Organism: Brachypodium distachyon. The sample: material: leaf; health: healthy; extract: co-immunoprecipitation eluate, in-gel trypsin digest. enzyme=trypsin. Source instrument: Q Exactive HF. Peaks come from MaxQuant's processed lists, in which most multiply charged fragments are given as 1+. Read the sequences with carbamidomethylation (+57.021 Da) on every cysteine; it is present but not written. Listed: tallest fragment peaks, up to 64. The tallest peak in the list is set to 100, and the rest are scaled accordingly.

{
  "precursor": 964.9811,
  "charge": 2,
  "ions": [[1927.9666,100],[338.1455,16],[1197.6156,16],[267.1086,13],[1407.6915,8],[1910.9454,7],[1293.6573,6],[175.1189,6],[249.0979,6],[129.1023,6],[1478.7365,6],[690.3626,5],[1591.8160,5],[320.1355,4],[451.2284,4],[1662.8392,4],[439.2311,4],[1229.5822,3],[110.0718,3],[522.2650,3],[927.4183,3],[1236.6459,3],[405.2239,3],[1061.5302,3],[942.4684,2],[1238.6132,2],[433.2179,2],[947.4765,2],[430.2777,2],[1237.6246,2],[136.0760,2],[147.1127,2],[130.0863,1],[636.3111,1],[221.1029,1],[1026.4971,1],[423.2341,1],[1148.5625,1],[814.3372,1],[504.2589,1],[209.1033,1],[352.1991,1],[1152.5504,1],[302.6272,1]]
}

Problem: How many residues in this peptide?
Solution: 17 residues in total.

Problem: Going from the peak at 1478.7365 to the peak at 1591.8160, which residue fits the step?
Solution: Observed difference: 113.0795. Matching residue: leucine or isoleucine (L/I). Residue mass: 113.0841.

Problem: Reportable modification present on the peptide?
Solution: No modifications to list.

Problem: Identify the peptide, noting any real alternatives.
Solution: EHAIANGPIVLEMDTYR (99%)

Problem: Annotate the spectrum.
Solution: imm H (110.07) | imm Y (136.08) | y1 (175.12) | b2-18 (249.10) | b2 (267.11) | b3-18 (320.14) | b3 (338.15) | a4 (423.23) | b4-18 (433.22) | y3 (439.23) | b4 (451.23) | b5-18 (504.26) | b5 (522.27) | b6 (636.31) | y6 (814.34) | y7 (927.42) | y8 (1026.50) | y10 (1236.65) | y11 (1293.66) | y12 (1407.69) | y13 (1478.74) | y14 (1591.82) | y15 (1662.84)

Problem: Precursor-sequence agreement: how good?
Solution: Calculation gives m/z 964.9804, hence an error of +0.8 ppm.

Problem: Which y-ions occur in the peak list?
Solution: y1, y3, y6, y7, y8, y10, y11, y12, y13, y14 and y15.

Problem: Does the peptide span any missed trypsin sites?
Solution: No missed sites.

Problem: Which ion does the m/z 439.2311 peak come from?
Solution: The ion at m/z 439.2311 is y3, corresponding to the last 3 residues (TYR), charge 1+.